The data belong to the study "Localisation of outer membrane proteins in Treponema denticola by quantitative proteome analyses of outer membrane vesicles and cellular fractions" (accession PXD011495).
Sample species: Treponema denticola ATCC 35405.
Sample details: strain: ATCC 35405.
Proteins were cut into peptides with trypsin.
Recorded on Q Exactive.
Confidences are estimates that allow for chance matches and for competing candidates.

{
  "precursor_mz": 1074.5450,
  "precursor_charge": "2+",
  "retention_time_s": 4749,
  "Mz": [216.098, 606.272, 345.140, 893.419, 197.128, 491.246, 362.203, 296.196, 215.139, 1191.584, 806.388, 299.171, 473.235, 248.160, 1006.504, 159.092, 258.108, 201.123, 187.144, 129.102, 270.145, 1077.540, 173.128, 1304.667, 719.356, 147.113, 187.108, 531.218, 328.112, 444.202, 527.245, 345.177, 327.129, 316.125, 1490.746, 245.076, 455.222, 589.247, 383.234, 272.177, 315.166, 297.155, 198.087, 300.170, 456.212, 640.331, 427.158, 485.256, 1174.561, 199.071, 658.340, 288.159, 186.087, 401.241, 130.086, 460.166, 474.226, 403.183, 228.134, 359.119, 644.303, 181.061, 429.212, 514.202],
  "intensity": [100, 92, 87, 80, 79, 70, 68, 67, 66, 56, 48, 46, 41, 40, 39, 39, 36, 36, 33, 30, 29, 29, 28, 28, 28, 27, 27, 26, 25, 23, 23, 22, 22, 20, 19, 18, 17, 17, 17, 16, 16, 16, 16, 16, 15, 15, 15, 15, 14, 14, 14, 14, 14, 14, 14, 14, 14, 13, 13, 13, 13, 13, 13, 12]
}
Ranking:
- LTVSQEWINALSSIDENTK, confident, 99%
Modifications: none
Mass error: +0.4 ppm
Bond coverage: 15 of 18
Protein match: SPFH domain/Band 7 family protein (TDE_0704, Q73PU2)
Taxon: Treponema denticola
Observed mass: 2147.075 Da
Residues whose order the peaks leave open: L1-T2, V3-S4, Q5-E6
Explained peaks: internal SQ (216.098); y5 (606.272); internal SQE (345.140); y8 (893.419); b2-H2O (197.128); y4 (491.246); y3 (362.203); b3-H2O (296.196); b2 (215.139); y11 (1191.584); y7 (806.388); internal INA (299.171); y4-H2O (473.235); y2 (248.160); y9 (1006.504); immonium W (159.092); internal QE (258.108); internal TV (201.123); a2 (187.144); y1-H2O (129.102); y10 (1077.540); internal TV-CO (173.128); y12 (1304.667); y6 (719.356); y1 (147.113); internal VS (187.108); internal SQEW (531.218); y3-NH3 (345.177); internal SQE-H2O (327.129); y13 (1490.746); internal DE (245.076); y5-NH3 (589.247); internal WI-CO (272.177); internal VSQ (315.166); internal VSQ-H2O (297.155); internal SQ-H2O (198.087); internal WI (300.170); b6-H2O (640.331); y11-NH3 (1174.561); b6 (658.340); internal NA (186.087); b4 (401.241); y1-NH3 (130.086); internal DENT (460.166); internal SSID (403.183); internal IN (228.134); internal DEN (359.119); internal EWI (429.212)